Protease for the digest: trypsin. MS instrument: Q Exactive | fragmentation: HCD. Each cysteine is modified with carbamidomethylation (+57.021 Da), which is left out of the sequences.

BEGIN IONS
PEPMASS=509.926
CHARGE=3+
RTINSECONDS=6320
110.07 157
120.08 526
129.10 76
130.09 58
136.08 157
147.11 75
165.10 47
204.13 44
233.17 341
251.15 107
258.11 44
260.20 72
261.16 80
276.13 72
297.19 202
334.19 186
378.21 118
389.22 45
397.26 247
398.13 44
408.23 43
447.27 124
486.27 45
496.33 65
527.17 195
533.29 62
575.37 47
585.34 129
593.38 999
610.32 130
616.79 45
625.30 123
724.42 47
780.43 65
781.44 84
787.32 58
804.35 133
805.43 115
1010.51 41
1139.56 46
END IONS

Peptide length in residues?
It contains 13 residues.

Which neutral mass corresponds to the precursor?
Take the m/z, subtract 1.00728, multiply what remains by 3, and you get 1526.756 Da.

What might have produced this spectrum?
{"LFQEDNGMPVHLK": "almost certain, 99%"}

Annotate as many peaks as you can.
y5 at 593.38, imm. F at 120.08, a2 at 233.17, y3 at 397.26, y5^2 at 297.19, internal-PVH at 334.19, imm. H at 110.07, b7 at 804.35, internal-PVHL at 447.27, y11-H2O^2 at 625.30, internal-HL at 251.15, y7 at 781.44, b2 at 261.16, y1-H2O at 129.10, y1 at 147.11, internal-FQ at 276.13, y2 at 260.20, y4 at 496.33, y1-NH3 at 130.09, b7-NH3 at 787.32, y6 at 724.42, y10 at 1139.56, b3 at 389.22, internal-QE at 258.11, y9 at 1010.51

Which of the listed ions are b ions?
b2, b3 and b7.

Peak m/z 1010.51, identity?
m/z 1010.51: y9, the last 9 residues (DNGMPVHLK), charge 1+.

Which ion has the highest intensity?
The ion y5 gives the peak at m/z 593.38; it corresponds to the last 5 residues (PVHLK), charge 1+.